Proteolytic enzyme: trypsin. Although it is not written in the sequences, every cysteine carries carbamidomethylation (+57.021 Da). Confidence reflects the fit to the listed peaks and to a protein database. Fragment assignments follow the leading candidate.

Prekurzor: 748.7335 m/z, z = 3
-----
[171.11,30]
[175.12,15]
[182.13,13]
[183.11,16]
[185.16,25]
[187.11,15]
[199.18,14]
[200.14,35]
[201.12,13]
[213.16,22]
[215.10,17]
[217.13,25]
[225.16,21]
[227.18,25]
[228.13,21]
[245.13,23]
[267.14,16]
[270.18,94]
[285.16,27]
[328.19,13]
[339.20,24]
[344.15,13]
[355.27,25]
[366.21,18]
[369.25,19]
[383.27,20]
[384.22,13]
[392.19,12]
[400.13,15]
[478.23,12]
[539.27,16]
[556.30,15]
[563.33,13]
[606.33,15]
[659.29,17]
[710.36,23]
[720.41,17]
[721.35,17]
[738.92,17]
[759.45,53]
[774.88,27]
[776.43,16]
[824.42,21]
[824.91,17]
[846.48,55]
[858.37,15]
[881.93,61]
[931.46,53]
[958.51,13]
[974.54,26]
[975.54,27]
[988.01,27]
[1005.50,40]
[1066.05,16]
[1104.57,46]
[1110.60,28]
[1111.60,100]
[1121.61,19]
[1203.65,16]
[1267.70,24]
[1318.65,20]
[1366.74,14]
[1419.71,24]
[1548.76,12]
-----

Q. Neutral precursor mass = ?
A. 2243.179 Da, the result of (m/z minus 1.00728) times 3.

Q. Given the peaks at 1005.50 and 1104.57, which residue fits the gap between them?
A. The match is valine (V): gap 99.07, residue mass 99.07.

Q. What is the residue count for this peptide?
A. The peptide is 21 residues long.

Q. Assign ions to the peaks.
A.
478.23  y4+
606.33  y5+ +K
776.43  y7+ +AV
1005.50  y9+ +ND
1104.57  y10+ +V
1203.65  y11+ +V
1419.71  y13+ +TD
710.36  y13++
1548.76  y14+ +E
774.88  y14++
824.42  y15++ +V
881.93  y16++ +D
931.46  y17++ +V
988.01  y18++ +L
1066.05  y20++ +GV
171.11  b2+ +IG
270.18  b3+ +V
383.27  b4+ +L
200.14  y2-H2O+
201.12  y2-NH3+
355.27  a4+
328.19  internal LVD
344.15  internal DVE
369.25  internal GVLV

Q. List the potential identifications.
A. IGVLVDVETDVVNDAVKEMAK
Reliability: 99%
Probably co-isolated: QVGVPYIVVFMNK [z=2] - b2+ 228.13, b3+ 285.16, b4+ 384.22, y3+ 392.19, y4+ 539.27, y9+ 1110.60